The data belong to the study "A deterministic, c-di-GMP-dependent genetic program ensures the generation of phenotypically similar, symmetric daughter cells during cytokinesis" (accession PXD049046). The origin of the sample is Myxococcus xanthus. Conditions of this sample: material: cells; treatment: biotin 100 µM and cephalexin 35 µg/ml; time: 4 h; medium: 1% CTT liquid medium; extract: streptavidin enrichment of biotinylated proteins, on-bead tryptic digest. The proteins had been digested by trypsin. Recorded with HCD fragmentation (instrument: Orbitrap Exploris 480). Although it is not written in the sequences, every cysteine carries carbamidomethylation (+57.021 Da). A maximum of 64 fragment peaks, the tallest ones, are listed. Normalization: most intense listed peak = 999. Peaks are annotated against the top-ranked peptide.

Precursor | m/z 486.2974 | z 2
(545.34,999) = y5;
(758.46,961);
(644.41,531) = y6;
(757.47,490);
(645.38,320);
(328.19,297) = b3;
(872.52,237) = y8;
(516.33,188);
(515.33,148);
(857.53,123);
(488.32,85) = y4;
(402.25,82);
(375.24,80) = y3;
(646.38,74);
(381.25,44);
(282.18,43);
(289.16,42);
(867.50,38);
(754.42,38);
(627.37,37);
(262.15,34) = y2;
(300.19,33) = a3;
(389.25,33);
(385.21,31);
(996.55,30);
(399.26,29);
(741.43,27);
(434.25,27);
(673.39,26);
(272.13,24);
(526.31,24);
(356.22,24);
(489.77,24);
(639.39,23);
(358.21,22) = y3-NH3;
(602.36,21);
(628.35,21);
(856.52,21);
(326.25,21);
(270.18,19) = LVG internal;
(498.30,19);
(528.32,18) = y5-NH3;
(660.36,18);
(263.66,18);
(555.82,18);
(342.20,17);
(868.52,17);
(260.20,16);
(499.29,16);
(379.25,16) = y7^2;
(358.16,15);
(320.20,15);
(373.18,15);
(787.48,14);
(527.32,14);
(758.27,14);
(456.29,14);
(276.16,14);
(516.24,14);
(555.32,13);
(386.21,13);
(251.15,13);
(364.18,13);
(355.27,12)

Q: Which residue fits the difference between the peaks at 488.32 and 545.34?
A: The step is 57.02; glycine (G) has residue mass 57.02 and matches it.

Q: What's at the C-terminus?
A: Arginine [R].

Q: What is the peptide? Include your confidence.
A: VDLVGLISR
Assignment confidence: secure
Probably co-isolated: LVLELLNR (2+, m/z 485.31): 289.16 -> y2, 326.25 -> b3, 402.25 -> y3, 515.33 -> y4, 856.52 -> y7